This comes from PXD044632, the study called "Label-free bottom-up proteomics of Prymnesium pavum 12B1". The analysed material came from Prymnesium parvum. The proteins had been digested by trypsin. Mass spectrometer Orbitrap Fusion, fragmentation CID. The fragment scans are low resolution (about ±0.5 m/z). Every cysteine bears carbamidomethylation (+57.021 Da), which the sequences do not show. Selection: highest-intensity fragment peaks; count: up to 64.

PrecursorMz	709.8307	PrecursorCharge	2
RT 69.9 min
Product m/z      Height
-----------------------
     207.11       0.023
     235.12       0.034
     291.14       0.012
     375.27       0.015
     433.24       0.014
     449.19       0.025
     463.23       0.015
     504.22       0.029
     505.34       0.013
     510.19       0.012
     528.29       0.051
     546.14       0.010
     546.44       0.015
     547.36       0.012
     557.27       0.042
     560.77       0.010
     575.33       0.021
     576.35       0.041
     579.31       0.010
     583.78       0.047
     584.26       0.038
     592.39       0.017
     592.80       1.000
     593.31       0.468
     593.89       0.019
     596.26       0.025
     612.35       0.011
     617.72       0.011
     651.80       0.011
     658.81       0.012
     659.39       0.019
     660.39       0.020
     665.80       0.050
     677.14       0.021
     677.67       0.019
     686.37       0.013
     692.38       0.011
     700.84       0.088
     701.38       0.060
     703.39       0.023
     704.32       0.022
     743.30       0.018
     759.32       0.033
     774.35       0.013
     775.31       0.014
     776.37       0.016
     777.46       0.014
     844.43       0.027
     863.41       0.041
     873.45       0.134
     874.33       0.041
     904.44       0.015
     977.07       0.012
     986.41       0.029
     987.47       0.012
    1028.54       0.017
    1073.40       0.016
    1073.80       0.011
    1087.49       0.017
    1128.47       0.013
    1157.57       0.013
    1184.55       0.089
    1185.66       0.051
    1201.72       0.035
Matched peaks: {"a(2)": 207.11, "b(2)": 235.12, "y(5)": 449.19, "b(5)-H2O": 528.29, "y(11)-H2O++": 583.78, "y(11)++": 592.80, "y(6)": 596.26, "b(6)": 660.39, "precursor-H2O++": 700.84, "y(7)": 759.32, "y(8)": 873.45, "y(8) isotope": 874.33, "y(9)": 986.41, "y(9) isotope": 987.47, "y(11)": 1184.55, "y(11) isotope": 1185.66}
Rank 1: SFPTINYM(ox)SASGK, 99%
Calculated monoisotopic mass: 1417.6548 Da; Precursor error: -5.6 ppm; Share of listed intensity explained: 55%; Cleavages seen: 6 of 12; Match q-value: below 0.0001